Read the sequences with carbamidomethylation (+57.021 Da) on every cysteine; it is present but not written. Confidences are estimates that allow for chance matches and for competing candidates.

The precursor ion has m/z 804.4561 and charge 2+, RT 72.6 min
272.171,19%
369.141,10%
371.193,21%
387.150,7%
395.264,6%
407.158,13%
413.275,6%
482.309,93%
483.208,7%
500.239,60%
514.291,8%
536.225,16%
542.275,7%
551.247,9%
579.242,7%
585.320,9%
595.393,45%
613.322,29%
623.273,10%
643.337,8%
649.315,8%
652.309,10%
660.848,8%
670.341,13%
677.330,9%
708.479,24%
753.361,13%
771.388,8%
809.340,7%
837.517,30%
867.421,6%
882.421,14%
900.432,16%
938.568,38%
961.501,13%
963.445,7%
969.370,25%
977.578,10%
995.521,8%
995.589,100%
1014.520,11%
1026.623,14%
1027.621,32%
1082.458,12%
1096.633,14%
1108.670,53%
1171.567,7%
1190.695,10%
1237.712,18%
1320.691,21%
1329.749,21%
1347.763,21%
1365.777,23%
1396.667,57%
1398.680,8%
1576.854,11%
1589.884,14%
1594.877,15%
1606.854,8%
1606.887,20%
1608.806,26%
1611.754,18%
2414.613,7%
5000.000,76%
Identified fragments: [(272.171, "y(2) +PR"), (482.309, "y(4) +PI"), (595.393, "y(5) +L"), (708.479, "y(6) +I"), (837.517, "y(7) +E"), (938.568, "y(8) +T"), (995.589, "y(9) +G"), (1108.670, "y(10) +L"), (1237.712, "y(11) +E"), (1365.777, "y(12) +Q"), (371.193, "b(3) +IEQ"), (500.239, "b(4) +E"), (613.322, "b(5) +L"), (670.341, "b(6) +G"), (771.388, "b(7) +T"), (900.432, "b(8) +E"), (977.578, "y(9)-H2O"), (1347.763, "y(12)-H2O"), (483.208, "b(4)-NH3"), (882.421, "b(8)-H2O"), (369.141, "int(EQE-H2O)"), (387.150, "int(EQE)")]
ID: IEQELGTEILPIPR (confident, 99%)
Chemical formula: C72H122N18O23; Theoretical neutral mass: 1606.8930 Da; Precursor error: +2.9 ppm; Matched intensity: 52%; Backbone bonds with an ion: 10 of 13; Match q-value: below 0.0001; Stretches of unproven order: I1-E2, P11-I12, P13-R14

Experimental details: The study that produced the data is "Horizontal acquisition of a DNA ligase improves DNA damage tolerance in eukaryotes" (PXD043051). Sample: Adineta vaga. Sample details: material: whole animal soluble protein extract. Digestion enzyme: trypsin. Acquisition was done on timsTOF Pro.